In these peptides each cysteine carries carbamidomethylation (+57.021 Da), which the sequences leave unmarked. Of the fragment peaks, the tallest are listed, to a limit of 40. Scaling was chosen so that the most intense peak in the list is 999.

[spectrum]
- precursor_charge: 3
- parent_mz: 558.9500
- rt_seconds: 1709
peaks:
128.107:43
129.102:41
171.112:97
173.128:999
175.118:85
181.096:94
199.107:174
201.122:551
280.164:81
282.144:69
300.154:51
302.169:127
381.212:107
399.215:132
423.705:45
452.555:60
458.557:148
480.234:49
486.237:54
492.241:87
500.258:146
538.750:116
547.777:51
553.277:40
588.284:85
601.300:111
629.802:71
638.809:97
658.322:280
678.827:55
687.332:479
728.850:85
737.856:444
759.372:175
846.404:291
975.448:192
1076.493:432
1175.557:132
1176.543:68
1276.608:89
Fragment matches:
- 175.118: y1 +R
- 500.258: y4 +TSH
- 601.300: y5 +T
- 658.322: y6 +G
- 759.372: y7 +T
- 846.404: y8 +S
- 423.705: y8(2+)
- 975.448: y9 +E
- 1076.493: y10 +T
- 538.750: y10(2+)
- 588.284: y11(2+) +V
- 638.809: y12(2+) +T
- 687.332: y13(2+) +P
- 458.557: y13(3+)
- 737.856: y14(2+) +T
- 492.241: y14(3+)
- 201.122: b2 +TV
- 302.169: b3 +T
- 1276.608: b13
- 629.802: y12-H2O(2+)
- 678.827: y13-NH3(2+)
- 728.850: y14-H2O(2+)
- 381.212: b4-H2O
- 173.128: a2
- 553.277: prec-NH3(3+)
- 171.112: TP-CO internal
- 181.096: TP-H2O internal
- 199.107: TP internal
- 282.144: TPT-H2O internal
- 300.154: TPT internal
What it could be:
  TVTPTVTESTGTTSHR (confidence 0.90)
Mods: none
Formula: C68H115N21O28
Theoretical neutral mass: 1673.8220 Da
Error: +3.7 ppm
Backbone bonds with an ion: 13 of 15
From protein: Macrosialin (CD68, P34810)
Organism: Homo sapiens
Stretches of unproven order: T1-V2, S14-H15

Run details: This sample is of Homo sapiens origin. Precursors were fragmented using HCD.